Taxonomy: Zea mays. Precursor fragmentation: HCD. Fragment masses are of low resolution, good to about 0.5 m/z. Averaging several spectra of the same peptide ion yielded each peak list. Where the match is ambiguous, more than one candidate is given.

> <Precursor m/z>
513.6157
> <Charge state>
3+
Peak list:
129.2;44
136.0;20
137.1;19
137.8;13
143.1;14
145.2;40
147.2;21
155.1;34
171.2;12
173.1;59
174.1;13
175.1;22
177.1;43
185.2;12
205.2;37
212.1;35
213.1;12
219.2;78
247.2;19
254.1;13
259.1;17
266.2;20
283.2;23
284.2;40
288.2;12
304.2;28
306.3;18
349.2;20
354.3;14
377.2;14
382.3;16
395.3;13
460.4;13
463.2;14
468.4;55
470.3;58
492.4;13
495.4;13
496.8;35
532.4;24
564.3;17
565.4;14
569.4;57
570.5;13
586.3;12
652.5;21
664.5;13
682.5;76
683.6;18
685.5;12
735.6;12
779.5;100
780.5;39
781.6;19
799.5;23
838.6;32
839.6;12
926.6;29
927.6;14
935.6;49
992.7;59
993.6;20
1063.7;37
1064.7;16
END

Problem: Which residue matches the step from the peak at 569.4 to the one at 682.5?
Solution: Measured gap 113.1 versus residue mass 113.1: a match to leucine or isoleucine (L/I).

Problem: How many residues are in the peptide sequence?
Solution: Length: 16 residues.

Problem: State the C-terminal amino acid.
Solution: Residue: lysine (K).

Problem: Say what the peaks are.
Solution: 147.2 (y1) | 284.2 (y2) | 470.3 (y4) | 569.4 (y5) | 682.5 (y6) | 781.6 (y7) | 838.6 (y8) | 935.6 (y9) | 468.4 (y9^2+) | 992.7 (y10) | 496.8 (y10^2+) | 1063.7 (y11) | 532.4 (y11^2+) | 173.1 (b2) | 377.2 (b4) | 129.2 (y1-H2O) | 395.3 (y3-H2O) | 664.5 (y6-H2O) | 155.1 (b2-H2O) | 212.1 (b3-H2O) | 586.3 (b7-H2O) | 145.2 (a2) | 570.5 (y5 isotope) | 683.6 (y6 isotope) | 993.6 (y10 isotope) | 1064.7 (y11 isotope)

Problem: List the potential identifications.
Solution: ATGFVAGPGVLVGEHK
Est. probability: 99%